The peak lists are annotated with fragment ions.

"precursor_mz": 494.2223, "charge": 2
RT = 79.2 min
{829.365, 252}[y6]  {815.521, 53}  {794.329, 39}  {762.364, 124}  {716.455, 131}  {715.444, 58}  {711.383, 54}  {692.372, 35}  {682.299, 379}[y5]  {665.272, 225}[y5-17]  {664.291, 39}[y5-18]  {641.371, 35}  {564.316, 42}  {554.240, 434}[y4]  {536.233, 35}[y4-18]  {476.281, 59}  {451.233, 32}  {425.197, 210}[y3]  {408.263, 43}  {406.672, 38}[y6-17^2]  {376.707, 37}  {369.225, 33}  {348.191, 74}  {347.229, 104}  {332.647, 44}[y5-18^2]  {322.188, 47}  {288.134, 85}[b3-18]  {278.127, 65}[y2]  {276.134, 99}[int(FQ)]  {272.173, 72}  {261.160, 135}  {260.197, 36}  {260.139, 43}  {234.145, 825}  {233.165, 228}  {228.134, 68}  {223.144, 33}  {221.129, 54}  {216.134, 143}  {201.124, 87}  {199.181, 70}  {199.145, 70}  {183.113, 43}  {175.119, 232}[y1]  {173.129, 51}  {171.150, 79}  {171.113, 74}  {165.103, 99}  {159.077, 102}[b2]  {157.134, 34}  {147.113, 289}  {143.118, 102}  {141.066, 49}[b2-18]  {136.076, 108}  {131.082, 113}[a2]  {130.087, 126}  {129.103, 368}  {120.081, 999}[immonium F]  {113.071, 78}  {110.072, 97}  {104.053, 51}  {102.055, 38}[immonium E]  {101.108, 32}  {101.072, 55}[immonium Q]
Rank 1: GTFQEFCR - 0.99
PTMs: none
Elemental formula: C43H62N12O13S
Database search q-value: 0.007

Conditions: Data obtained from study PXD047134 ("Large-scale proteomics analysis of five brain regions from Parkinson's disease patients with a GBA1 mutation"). Sample organism: Homo sapiens. Conditions of this sample: material: brain tissue; clinical group: idiopathic Parkinson's disease. Protease used: trypsin. Fragment spectra were generated by HCD and measured on Q Exactive HF.